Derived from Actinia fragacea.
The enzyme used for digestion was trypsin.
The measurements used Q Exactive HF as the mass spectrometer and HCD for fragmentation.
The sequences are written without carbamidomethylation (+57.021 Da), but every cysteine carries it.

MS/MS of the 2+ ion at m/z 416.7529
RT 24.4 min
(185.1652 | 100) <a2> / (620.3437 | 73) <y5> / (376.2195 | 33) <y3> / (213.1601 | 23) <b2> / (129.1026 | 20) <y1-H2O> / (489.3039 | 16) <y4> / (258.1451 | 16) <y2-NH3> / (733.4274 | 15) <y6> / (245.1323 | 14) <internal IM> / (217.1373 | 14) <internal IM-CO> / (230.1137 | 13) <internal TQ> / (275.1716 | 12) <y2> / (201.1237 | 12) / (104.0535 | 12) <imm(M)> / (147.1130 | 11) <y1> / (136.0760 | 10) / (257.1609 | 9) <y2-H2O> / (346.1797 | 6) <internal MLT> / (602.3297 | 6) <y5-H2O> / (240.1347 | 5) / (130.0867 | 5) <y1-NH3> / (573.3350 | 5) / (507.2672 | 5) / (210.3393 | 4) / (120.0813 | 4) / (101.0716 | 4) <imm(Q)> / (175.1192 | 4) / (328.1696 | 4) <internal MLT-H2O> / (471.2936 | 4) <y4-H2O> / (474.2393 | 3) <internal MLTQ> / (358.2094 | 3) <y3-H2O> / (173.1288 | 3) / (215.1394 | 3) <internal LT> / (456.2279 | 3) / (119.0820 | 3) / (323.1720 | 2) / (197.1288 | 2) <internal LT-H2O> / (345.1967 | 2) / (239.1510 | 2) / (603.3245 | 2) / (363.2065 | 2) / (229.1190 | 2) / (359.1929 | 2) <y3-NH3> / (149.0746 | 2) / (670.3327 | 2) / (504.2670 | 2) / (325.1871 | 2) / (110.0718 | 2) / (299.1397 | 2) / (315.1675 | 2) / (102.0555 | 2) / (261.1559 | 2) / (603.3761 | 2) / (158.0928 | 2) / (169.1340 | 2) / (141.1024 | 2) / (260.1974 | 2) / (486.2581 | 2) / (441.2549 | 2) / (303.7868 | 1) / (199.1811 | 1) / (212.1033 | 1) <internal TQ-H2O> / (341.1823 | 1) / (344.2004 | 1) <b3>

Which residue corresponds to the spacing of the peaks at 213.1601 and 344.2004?
A residue mass of 131.0405, that of methionine (M), matches the observed gap of 131.0403.

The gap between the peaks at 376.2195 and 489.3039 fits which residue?
A gap of 113.0844 fits leucine or isoleucine (L/I), residue mass 113.0841.

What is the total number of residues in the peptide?
7 residues.

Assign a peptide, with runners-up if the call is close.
{"VIMLTQK": "secure, 99%"}

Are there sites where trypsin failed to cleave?
None present.

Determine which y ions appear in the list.
y1, y2, y3, y4, y5 and y6.